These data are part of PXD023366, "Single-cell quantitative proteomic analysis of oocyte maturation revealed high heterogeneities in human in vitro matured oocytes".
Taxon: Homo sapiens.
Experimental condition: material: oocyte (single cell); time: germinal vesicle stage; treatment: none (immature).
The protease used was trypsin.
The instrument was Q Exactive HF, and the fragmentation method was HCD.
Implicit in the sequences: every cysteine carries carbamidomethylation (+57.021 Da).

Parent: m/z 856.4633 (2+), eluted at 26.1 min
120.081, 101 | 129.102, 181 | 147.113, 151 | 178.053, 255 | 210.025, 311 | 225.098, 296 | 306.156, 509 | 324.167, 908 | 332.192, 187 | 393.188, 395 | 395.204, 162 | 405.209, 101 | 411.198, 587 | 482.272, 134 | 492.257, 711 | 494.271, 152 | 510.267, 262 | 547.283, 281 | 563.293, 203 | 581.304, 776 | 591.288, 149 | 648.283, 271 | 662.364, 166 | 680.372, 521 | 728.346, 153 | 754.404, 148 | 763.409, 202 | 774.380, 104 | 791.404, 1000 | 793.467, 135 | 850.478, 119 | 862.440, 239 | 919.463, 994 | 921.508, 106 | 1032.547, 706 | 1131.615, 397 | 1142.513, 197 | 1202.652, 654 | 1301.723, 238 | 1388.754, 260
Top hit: SVHSVAVIGAPFSQGQK (99%)
PTMs: none | Calculated monoisotopic mass: 1710.9053 Da | Bonds covered: 12 of 16 | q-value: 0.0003 | From protein: Arginase-2, mitochondrial (ARG2, P78540) | Taxon: Homo sapiens | Observed mass: 1710.912 Da
Ions assigned:
imm(F) 120.081
y1-H2O 129.102
y1 147.113
internal HS 225.098
b3-H2O 306.156
b3 324.167
y3 332.192
b4-H2O 393.188
internal HSVA 395.204
b4 411.198
a5 482.272
b5-H2O 492.257
b5 510.267
y5 547.283
b6-H2O 563.293
b6 581.304
b7-H2O 662.364
b7 680.372
y15-H2O²⁺ 754.404
y15²⁺ 763.409
y7-NH3 774.380
y7 791.404
b9 850.478
y8 862.440
y9 919.463
b10 921.508
y10 1032.547
y11 1131.615
y12 1202.652
y13 1301.723
y14 1388.754